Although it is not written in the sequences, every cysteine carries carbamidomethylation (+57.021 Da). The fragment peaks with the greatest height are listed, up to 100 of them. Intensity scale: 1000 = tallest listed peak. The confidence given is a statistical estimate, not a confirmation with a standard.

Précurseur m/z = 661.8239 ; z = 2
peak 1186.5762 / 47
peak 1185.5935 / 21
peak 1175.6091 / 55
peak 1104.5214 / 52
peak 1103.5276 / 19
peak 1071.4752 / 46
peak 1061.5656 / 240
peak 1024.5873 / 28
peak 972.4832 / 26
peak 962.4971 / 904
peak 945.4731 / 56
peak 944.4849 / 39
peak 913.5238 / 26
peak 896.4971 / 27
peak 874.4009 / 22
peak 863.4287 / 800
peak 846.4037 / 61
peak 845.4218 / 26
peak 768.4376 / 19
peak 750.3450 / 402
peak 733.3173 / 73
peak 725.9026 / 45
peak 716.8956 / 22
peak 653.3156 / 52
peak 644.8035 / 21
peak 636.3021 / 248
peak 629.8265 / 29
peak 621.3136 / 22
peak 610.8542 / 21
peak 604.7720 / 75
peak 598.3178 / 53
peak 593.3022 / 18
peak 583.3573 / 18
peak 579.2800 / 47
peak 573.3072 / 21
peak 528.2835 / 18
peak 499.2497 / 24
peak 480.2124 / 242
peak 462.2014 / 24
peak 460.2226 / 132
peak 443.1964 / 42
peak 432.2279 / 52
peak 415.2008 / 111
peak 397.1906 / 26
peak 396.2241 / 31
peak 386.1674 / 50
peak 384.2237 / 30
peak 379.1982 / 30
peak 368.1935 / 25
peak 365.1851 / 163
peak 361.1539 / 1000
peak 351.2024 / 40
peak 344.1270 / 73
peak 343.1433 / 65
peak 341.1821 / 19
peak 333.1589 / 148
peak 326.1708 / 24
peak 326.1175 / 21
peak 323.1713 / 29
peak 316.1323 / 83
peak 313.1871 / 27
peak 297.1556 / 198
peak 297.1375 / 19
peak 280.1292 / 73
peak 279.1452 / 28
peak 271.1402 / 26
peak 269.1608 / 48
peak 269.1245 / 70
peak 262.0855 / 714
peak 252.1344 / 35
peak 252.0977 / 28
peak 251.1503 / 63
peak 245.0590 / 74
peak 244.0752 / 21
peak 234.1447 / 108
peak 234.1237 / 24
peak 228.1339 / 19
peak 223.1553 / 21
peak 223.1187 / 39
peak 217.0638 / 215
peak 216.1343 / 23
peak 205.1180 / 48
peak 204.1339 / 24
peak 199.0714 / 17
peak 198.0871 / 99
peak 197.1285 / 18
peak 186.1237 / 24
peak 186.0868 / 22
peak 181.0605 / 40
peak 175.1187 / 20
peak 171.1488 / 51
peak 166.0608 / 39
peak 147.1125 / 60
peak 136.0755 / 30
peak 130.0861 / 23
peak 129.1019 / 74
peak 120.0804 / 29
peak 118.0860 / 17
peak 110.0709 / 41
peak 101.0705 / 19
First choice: M(ox)NVVLNGVDMSK
Posterior probability: 0.99
PTMs: oxidation on M1
Intensity explained: 75%
Backbone bonds with an ion: 11 of 11
Measured neutral mass: 1321.633 Da
Order not shown by the fragments: none
Annotated peaks: [(129.1019, "y1-H2O"), (130.0861, "y1-NH3"), (147.1125, "y1"), (198.0871, "b2-CH4SO"), (216.1343, "y2-H2O"), (228.1339, "LN internal"), (234.1447, "y2"), (244.0752, "b2-H2O"), (245.0590, "b2-NH3"), (262.0855, "b2"), (271.1402, "NGV internal"), (297.1556, "b3-CH4SO"), (313.1871, "NVV internal"), (333.1589, "a3"), (343.1433, "b3-H2O"), (344.1270, "b3-NH3"), (361.1539, "b3"), (365.1851, "y3"), (384.2237, "VLNG internal"), (386.1674, "NGVD internal"), (396.2241, "b4-CH4SO"), (432.2279, "a4"), (443.1964, "b4-NH3"), (460.2226, "b4"), (462.2014, "y4-H2O"), (480.2124, "y4"), (573.3072, "b5"), (579.2800, "y5"), (629.8265, "prec-CH4SO²⁺"), (636.3021, "y6"), (653.3156, "prec-NH3²⁺"), (733.3173, "y7-NH3"), (750.3450, "y7"), (845.4218, "y8-H2O"), (846.4037, "y8-NH3"), (863.4287, "y8"), (944.4849, "y9-H2O"), (945.4731, "y9-NH3"), (962.4971, "y9"), (1061.5656, "y10"), (1175.6091, "y11")]

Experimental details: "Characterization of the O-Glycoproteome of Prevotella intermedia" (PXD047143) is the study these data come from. The sample originates from Prevotella intermedia ATCC 25611 = DSM 20706. Experimental condition: strain: ATCC 25611. Digestion was done with trypsin. The spectra were recorded on Orbitrap Fusion Lumos.